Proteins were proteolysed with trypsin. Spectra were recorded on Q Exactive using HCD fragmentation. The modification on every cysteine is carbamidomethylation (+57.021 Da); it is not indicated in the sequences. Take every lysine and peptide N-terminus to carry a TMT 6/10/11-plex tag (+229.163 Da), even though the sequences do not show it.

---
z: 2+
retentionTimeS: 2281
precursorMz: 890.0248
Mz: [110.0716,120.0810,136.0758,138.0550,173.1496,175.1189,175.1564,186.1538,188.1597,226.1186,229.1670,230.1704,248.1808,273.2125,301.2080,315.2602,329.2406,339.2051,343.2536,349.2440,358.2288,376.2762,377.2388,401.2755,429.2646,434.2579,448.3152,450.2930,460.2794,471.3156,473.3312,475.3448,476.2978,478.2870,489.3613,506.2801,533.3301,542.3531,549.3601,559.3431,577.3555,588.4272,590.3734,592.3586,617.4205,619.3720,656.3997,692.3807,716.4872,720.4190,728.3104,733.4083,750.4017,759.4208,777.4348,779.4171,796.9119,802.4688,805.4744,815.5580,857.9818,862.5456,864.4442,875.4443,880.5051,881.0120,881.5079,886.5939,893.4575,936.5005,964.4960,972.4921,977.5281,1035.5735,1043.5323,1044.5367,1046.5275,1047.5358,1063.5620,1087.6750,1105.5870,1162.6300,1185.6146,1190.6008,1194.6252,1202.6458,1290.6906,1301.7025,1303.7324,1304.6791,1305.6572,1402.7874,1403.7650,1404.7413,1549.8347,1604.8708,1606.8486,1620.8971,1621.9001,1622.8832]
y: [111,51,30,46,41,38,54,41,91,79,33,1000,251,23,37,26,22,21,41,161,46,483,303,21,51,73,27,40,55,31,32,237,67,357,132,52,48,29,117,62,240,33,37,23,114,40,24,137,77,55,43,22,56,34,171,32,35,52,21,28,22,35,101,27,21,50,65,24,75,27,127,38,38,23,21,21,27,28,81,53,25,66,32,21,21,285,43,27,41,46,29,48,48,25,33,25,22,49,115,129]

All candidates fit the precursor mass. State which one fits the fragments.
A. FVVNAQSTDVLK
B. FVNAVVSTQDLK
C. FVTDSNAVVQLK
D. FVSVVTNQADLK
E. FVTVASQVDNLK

Option C. Matched b and y ion counts: 9 for A, 8 for B, 18 for C, 8 for D and 9 for E.

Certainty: firm, 99%
Peaks accounted for: 120.0810: immonium F; 230.1704: whole tag; 349.2440: a1; 376.2762: y1; 377.2388: b1; 448.3152: a2; 489.3613: y2; 549.3601: a3; 559.3431: b3-H2O; 577.3555: b3; 617.4205: y3; 692.3807: b4; 716.4872: y4; 779.4171: b5; 815.5580: y5; 875.4443: b6-H2O; 881.0120: parent-H2O++; 881.5079: parent-NH3++; 886.5939: y6; 893.4575: b6; 936.5005: a7; 964.4960: b7; 1035.5735: a8; 1046.5275: b8-NH3; 1047.5358: b8-NH3 isotope; 1063.5620: b8; 1087.6750: y8; 1162.6300: b9; 1290.6906: b10; 1303.7324: y10; 1403.7650: b11